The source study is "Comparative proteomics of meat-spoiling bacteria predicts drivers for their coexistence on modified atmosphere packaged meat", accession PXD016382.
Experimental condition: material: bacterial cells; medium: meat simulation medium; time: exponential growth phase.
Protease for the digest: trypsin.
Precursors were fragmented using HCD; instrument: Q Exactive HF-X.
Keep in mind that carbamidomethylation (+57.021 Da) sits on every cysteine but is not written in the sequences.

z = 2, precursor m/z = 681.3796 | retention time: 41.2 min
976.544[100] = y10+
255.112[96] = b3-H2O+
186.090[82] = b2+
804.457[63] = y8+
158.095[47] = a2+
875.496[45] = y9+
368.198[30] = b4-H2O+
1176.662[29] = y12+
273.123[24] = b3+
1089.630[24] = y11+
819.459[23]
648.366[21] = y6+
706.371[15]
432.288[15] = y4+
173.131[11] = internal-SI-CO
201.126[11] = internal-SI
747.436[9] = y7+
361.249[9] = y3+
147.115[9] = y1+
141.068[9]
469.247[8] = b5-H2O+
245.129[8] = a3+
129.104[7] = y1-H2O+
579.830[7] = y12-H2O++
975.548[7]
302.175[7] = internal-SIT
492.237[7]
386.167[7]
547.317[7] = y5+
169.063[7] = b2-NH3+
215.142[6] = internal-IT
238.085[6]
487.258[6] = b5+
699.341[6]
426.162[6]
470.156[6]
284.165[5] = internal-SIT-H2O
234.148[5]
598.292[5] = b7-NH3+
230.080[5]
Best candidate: NASITAGVTDATIK
Assignment confidence: 99%
Modifications: none
Monoisotopic mass: 1360.7198 Da
Precursor mass error: +18.2 ppm
Explained intensity: 87%
Bonds covered: 11 of 13
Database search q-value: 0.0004
Observed mass: 1360.745 Da
Order not shown by the fragments: N1-A2, T12-I13